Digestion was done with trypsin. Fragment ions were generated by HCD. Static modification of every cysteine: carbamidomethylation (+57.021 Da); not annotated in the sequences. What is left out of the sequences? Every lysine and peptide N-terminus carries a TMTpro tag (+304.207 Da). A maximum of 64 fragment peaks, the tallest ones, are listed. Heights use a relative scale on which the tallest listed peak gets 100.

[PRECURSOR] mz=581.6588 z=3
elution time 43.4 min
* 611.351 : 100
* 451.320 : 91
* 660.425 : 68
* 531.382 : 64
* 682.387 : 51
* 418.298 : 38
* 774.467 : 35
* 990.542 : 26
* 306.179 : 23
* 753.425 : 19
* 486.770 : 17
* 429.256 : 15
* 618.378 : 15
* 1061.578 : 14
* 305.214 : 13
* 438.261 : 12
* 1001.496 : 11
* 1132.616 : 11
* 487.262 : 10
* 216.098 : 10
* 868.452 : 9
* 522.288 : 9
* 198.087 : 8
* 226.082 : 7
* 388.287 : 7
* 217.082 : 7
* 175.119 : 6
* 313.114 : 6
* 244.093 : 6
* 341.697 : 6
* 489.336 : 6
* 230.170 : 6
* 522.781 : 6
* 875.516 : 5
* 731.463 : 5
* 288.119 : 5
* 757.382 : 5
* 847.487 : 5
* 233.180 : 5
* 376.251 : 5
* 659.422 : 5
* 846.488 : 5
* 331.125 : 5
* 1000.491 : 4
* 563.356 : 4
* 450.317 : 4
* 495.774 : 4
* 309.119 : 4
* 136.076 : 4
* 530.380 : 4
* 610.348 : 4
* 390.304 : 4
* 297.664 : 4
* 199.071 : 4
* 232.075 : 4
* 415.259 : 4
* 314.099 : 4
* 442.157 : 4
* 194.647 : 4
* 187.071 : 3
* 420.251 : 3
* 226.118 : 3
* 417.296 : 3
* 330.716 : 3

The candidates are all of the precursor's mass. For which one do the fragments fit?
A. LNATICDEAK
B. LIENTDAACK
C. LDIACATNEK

B
Counting the matched b and y ions gives 2 for A, 15 for B and 2 for C.

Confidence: 0.99
Peaks accounted for: 611.351 y2 | 451.320 y1 | 660.425 b3 | 531.382 b2 | 682.387 y3 | 418.298 b1 | 774.467 b4 | 990.542 b6 | 306.179 y2²⁺ | 753.425 y4 | 1061.578 b7 | 305.214 intact tag | 1132.616 b8 | 216.098 internal NT | 868.452 y5 | 198.087 internal NT-H2O | 226.082 internal EN-H2O | 217.082 internal TD | 313.114 internal NTD-H2O | 244.093 internal EN | 341.697 y3²⁺ | 875.516 b5 | 288.119 internal TDA | 331.125 internal NTD | 390.304 a1 | 297.664 y2-NH3²⁺ | 199.071 internal TD-H2O | 232.075 internal AC | 187.071 internal DA